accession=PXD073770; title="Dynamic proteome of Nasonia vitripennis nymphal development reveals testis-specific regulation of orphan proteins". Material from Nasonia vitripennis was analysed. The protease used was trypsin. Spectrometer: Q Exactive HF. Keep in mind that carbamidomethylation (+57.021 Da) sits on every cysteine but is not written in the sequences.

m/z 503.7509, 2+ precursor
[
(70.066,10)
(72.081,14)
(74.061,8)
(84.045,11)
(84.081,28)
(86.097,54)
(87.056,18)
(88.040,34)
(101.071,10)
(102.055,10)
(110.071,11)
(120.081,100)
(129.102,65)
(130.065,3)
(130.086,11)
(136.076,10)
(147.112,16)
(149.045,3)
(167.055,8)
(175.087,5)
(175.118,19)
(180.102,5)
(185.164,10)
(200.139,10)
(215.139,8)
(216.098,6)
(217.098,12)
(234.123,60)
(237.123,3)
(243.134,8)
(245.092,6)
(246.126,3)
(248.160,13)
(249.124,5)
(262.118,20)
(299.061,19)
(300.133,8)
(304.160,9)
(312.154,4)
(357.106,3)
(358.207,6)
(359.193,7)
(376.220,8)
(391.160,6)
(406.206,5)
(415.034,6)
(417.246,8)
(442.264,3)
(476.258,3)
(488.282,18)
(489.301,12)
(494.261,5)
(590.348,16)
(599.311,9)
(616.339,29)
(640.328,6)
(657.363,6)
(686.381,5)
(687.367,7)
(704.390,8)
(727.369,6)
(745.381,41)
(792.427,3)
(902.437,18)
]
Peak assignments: y1 +R 175.12 | y2 +E 304.16 | y3 +I 417.25 | y4 +A 488.28 | y5 +Q 616.34 | y6 +E 745.38 | b2 +NF 262.12 | b3 +E 391.16 | y5-NH3 599.31 | y6-H2O 727.37 | b2-NH3 245.09 | a1 87.06 | a2 234.12 | int IE-CO 215.14 | int IE 243.13 | imm(E-H2O) 84.05 | imm(L/I) 86.10 | imm(Q) 101.07 | imm(E) 102.06 | imm(F) 120.08
Top candidate: NFEQAIER (firm)
Modified residues: none; Molecular formula: C43H67N13O15; Precursor mass error: -0.7 ppm; Intensity explained: 50%; Backbone bonds with an ion: 6 of 7; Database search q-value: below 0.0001; Protein match: AAA+ ATPase domain-containing protein (A0A7M7G7F1); Location: 527-534